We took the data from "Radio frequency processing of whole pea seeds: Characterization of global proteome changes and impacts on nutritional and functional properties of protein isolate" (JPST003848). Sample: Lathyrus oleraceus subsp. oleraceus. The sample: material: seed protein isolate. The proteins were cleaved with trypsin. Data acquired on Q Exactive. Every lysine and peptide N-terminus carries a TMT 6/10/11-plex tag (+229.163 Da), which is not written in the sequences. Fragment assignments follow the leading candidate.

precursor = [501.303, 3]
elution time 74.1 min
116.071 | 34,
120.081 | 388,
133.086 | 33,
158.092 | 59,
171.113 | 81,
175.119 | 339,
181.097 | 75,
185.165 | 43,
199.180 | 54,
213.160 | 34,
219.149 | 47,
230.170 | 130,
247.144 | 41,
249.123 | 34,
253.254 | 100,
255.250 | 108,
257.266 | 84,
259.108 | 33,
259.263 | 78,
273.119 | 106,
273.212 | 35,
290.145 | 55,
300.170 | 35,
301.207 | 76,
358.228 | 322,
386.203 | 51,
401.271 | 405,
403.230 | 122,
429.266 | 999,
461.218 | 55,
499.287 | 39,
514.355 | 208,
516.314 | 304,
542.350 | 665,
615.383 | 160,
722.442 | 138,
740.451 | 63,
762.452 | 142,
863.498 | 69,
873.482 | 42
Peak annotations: 175.12 [y1 +R], 290.15 [y2 +D], 403.23 [y3 +L], 516.31 [y4 +L], 615.38 [y5 +V], 762.45 [y6 +F], 863.50 [y7 +T], 301.21 [b1 +A], 358.23 [b2 +G], 429.27 [b3 +A], 542.35 [b4 +L], 740.45 [b6 +PT], 158.09 [y1-NH3], 273.12 [y2-NH3], 386.20 [y3-NH3], 499.29 [y4-NH3], 722.44 [b6-H2O], 273.21 [a1], 401.27 [a3], 514.36 [a4], 185.17 [internal-VL-CO], 213.16 [internal-VL], 219.15 [internal-FV-CO], 247.14 [internal-FV], 249.12 [internal-TF], 120.08 [immonium F], 230.17 [tag ion]
Best match: AGALPTFVLLDR (firm, 99%)
PTMs: only the fixed ones; Formula: C67[13C]4H117N16[15N]O18; Calculated monoisotopic mass: 1500.8867 Da; Backbone bonds with an ion: 11 of 11; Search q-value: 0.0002; Residues whose order the peaks leave open: none